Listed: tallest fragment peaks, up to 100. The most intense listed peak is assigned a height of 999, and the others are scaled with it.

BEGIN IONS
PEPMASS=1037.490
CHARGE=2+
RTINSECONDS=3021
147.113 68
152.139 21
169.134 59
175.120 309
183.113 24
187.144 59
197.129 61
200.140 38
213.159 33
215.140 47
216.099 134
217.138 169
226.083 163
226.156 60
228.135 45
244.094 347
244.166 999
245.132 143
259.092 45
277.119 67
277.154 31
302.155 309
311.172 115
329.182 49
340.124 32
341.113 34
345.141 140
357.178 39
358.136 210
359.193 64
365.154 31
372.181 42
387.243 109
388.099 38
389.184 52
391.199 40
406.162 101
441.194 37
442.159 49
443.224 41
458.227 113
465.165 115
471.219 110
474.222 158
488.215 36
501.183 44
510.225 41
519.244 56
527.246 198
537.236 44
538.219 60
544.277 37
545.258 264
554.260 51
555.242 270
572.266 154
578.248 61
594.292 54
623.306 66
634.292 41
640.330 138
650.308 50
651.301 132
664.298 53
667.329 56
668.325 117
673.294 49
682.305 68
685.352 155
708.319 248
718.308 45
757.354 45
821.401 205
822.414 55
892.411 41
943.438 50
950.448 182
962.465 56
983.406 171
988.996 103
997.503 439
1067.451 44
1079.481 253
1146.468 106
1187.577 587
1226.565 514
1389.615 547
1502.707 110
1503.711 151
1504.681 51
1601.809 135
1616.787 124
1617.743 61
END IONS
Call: LTNENLYFEELYADDPK
Estimated probability: 0.99
Calculated monoisotopic mass: 2072.9579 Da
Cleavages seen: 15 of 16
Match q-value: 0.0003
From protein: Unconventional myosin-Va (Myo5a, Q99104)
Protein positions: 1381-1397
Neutral mass: 2072.965 Da
Residues whose order the peaks leave open: L1-T2
Peaks accounted for:
mz,ion
147.113,y1
187.144,a2
197.129,b2-H2O
200.140,int(NL-CO)
215.140,b2
216.099,int(TN)
226.083,int(NE-H2O)
226.156,y2-H2O
228.135,int(NL)
244.094,int(NE)
244.166,y2
259.092,int(EE)
277.119,int(FE)
277.154,int(LY)
311.172,b3-H2O
329.182,b3
340.124,int(NEN-H2O)
345.141,int(TNE)
357.178,int(ENL)
358.136,int(NEN)
359.193,y3
391.199,int(NLY)
406.162,int(FEE)
441.194,b4-NH3
458.227,b4
465.165,int(YADD)
471.219,int(NENL)
474.222,y4
519.244,int(FEEL)
527.246,y5-H2O
544.277,a5
545.258,y5
554.260,b5-H2O
555.242,b5-NH3
572.266,b5
668.325,b6-NH3
685.352,b6
708.319,y6
821.401,y7
950.448,y8
1079.481,y9
1226.565,y10
1389.615,y11
1502.707,y12
1503.711,y12 iso1

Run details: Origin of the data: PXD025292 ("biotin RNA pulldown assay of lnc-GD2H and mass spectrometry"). The material is from Mus musculus. Conditions of this sample: strain: C2C12; material: myoblast cell protein extract; treatment: biotinylated lnc-GD2H RNA pulldown; extract: streptavidin RNA pulldown, excised gel band. The digestion used trypsin. These spectra were measured on Q Exactive.